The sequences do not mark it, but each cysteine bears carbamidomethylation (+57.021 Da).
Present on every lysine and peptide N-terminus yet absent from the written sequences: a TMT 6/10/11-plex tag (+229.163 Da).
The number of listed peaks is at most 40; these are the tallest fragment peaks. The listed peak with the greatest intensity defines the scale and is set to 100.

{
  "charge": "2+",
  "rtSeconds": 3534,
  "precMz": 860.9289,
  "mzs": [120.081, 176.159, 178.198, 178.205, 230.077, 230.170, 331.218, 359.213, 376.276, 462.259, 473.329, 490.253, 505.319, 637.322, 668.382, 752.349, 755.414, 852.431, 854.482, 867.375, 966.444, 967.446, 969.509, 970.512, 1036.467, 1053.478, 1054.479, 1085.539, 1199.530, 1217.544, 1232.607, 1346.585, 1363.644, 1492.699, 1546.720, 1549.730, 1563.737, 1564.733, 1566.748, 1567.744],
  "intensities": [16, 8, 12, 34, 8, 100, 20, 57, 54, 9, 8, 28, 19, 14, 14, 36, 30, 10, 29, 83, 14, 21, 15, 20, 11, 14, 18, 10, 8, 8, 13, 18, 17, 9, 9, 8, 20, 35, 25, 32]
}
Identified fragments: 120.081 [immonium F], 230.170 [cleaved tag], 331.218 [a1], 359.213 [b1], 376.276 [y1], 462.259 [a2], 490.253 [b2], 505.319 [y2], 637.322 [b3], 668.382 [y3], 752.349 [b4], 755.414 [y4], 854.482 [y5], 867.375 [b5], 966.444 [b6], 969.509 [y6], 1053.478 [b7], 1054.479 [b7 13C]
Peptide: EMFDDVSYEK, probability 0.99
Mods: only the fixed ones | Calculated monoisotopic mass: 1719.8431 Da | Precursor mass error: +0.1 ppm | Intensity explained: 62% | Observed mass: 1719.843 Da

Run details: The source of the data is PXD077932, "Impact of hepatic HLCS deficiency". The sample under study is from Mus musculus. Sample details: run type: fraction series; material: liver; genotype: Hlcs floxed; time: 24 h fasted; tmt mix: eGFP-injected control and iCre-injected Hlcs liver knockout; fraction: 16. The enzyme used for digestion was trypsin. Fragmentation was carried out by HCD, with Orbitrap Fusion Lumos as the instrument.